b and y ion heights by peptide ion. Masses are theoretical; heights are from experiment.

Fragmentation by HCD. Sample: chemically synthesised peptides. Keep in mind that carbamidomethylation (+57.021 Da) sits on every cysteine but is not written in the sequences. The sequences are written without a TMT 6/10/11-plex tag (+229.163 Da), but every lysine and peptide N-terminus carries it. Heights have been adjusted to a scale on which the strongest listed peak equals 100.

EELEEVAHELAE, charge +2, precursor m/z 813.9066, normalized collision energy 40
148.060 3 y1
219.098 4 y2
359.213 8 b1
488.255 18 b2
570.283 2 y10^2+
583.798 10 b8^2+
598.283 1 y5
601.339 17 b3
648.319 10 b9^2+
730.382 37 b4
859.425 100 b5
958.493 57 b6
1029.530 69 b7

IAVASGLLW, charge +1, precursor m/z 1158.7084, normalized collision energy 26
343.254 8 b1
414.291 11 b2
513.360 27 b3
584.397 28 b4
671.429 18 b5
728.450 21 b6
816.461 2 y8
841.534 76 b7
954.619 100 b8

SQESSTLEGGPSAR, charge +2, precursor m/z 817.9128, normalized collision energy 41
175.119 78 y1
246.156 14 y2
317.202 51 b1
333.188 2 y3
430.241 18 y4
445.261 40 b2
487.262 16 y5
544.284 100 y6
574.303 46 b3
661.335 29 b4
673.326 15 y7
748.367 29 b5
786.410 16 y8
849.415 47 b6
887.458 10 y9
962.499 19 b7
974.490 12 y10
1061.522 29 y11
1091.542 19 b8
1148.563 13 b9
1190.565 11 y12
1205.585 16 b10
1318.623 9 y13
1389.670 2 b12
1460.707 14 b13

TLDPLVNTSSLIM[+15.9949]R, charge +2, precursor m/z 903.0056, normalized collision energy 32
175.119 7 y1
331.218 13 b1
444.302 10 b2
559.329 100 b3
656.382 1 b4
769.466 5 b5
868.534 5 b6
937.477 2 y8
982.577 1 b7
1246.682 12 y11
1361.709 1 y12
1370.773 1 b11

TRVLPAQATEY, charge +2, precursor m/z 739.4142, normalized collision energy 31
182.081 9 y1
311.124 4 y2
331.218 2 b1
398.766 5 b5^2+
412.171 6 y3
434.284 9 b6^2+
483.209 2 y4
487.319 5 b2
498.314 84 b7^2+
533.832 74 b8^2+
584.356 72 b9^2+
586.387 5 b3
611.267 1 y5
648.877 100 b10^2+
699.471 27 b4
779.357 9 y7
796.524 1 b5
867.561 19 b6
892.441 1 y8
995.620 33 b7
1066.657 25 b8
1147.611 2 y10
1167.705 12 b9
1296.747 8 b10

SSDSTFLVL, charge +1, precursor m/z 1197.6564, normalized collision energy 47
317.202 28 b1
404.234 13 b2
519.261 100 b3
606.293 33 b4
707.341 11 b5
854.409 1 b6

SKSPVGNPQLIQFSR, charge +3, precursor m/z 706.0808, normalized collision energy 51
175.119 100 y1
262.151 25 y2
317.202 54 b1
337.734 25 b2^2+
381.250 74 b3^2+
409.219 26 y3
429.776 6 b4^2+
479.310 34 b5^2+
507.821 49 b6^2+
537.278 26 y4
564.843 81 b7^2+
650.362 27 y5
674.460 23 b2
677.398 6 b9^2+
761.492 16 b3
763.446 22 y6
891.505 11 y7
900.520 3 y14^2+
957.613 4 b5
971.562 11 b14^2+
988.557 18 y8
1014.635 4 b6
1128.678 8 b7
1159.622 3 y10

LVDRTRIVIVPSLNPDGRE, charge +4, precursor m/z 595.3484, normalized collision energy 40
148.060 2 y1
287.135 34 y5^2+
304.162 2 y2
324.205 7 b6^3+
343.254 4 b1
344.156 4 y6^2+
357.229 3 b4^2+
361.183 100 y3
361.899 4 b7^3+
394.922 19 b8^3+
432.617 22 b9^3+
442.323 3 b2
444.215 13 y8^2+
465.640 23 b10^3+
476.210 25 y4
485.803 9 b6^2+
492.741 1 y9^2+
497.991 15 b11^3+
527.001 19 b12^3+
542.345 7 b7^2+
557.350 21 b3
564.696 1 b13^3+
573.263 83 y5
591.880 31 b8^2+
602.710 4 b14^3+
648.422 42 b9^2+
687.306 29 y6
697.956 29 b10^2+
713.451 1 b4
746.482 5 b11^2+
789.998 22 b12^2+
800.390 8 y7
846.540 4 b13^2+
887.422 8 y8
903.562 3 b14^2+
984.474 10 y9

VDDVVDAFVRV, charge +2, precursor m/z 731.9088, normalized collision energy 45
118.086 2 y1
274.187 19 y2
329.239 21 b1
373.256 6 y3
444.266 36 b2
520.324 3 y4
559.292 100 b3
591.361 64 y5
658.361 62 b4
706.388 9 y6
757.429 16 b5
805.457 24 y7
872.456 82 b6
904.525 20 y8
943.493 30 b7
1019.552 10 y9
1090.562 5 b8
1134.579 6 y10

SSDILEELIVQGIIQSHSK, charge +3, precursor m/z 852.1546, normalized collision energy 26
687.399 100 y4
815.457 100 y5
928.541 100 y6

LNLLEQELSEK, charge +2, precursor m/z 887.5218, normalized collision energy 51
343.254 59 b1
376.276 17 y1
457.297 100 b2
505.318 4 y2
570.381 30 b3
592.350 6 y3
683.465 11 b4
705.434 2 y4
812.508 8 b5
940.567 2 b6

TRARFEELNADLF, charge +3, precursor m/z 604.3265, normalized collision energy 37
166.086 31 y1
279.170 6 y2
495.788 5 b6^2+
560.309 12 b7^2+
616.851 3 b8^2+
673.873 16 b9^2+
709.391 7 b10^2+
766.905 100 b11^2+
823.447 4 b12^2+